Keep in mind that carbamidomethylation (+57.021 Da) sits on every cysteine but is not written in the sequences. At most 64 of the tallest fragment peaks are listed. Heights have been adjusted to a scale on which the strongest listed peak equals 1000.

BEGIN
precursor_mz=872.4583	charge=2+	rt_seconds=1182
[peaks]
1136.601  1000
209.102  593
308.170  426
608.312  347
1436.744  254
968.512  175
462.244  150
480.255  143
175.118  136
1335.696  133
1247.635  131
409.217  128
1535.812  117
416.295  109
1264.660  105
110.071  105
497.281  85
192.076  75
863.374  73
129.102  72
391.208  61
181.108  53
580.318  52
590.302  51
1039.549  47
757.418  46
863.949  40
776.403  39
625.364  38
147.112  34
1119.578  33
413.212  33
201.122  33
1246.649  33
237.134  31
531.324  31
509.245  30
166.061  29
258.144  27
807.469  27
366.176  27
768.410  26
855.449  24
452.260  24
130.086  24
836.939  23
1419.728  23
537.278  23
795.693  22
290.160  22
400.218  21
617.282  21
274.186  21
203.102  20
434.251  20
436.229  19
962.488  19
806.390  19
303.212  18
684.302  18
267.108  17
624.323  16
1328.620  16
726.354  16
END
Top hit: AHVTAQPAPNPEDLKR (99%)
Molecular formula: C75H122N24O24
Calculated mass: 1742.9064 Da
Matched intensity: 86%
Bond coverage: 13 of 15
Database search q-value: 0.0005
Taxon: Bos taurus
Peptide ends: one end was not made by the enzyme
Order not shown by the fragments: P9-N10, P11-E12
Identified fragments:
| m/z | ion |
|---|---|
| 175.118 | y1 |
| 303.212 | y2 |
| 416.295 | y3 |
| 531.324 | y4 |
| 757.418 | y6 |
| 968.512 | y8 |
| 1039.549 | y9 |
| 1136.601 | y10 |
| 1264.660 | y11 |
| 1335.696 | y12 |
| 1436.744 | y13 |
| 1535.812 | y14 |
| 768.410 | y14^2 |
| 836.939 | y15^2 |
| 209.102 | b2 |
| 308.170 | b3 |
| 409.217 | b4 |
| 480.255 | b5 |
| 608.312 | b6 |
| 776.403 | b8 |
| 1328.620 | b13 |
| 1119.578 | y10-NH3 |
| 1246.649 | y11-H2O |
| 1247.635 | y11-NH3 |
| 624.323 | y11-NH3^2 |
| 1419.728 | y13-NH3 |
| 290.160 | b3-H2O |
| 391.208 | b4-H2O |
| 462.244 | b5-H2O |
| 590.302 | b6-H2O |
| 855.449 | b9-H2O |
| 181.108 | a2 |
| 452.260 | a5 |
| 580.318 | a6 |
| 863.949 | parent-NH3^2 |
| 201.122 | VT internal |
| 237.134 | HV internal |
| 400.218 | VTAQ internal |
| 110.071 | immonium H |

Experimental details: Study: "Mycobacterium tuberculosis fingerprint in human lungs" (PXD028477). The study's record names Homo sapiens and Mycobacterium tuberculosis H37Rv. Conditions of this sample: material: exhaled breath condensate; extract: total protein, trypsin digest. Proteins were subjected to digestion with trypsin. The mass spectrometer was Q Exactive HF-X.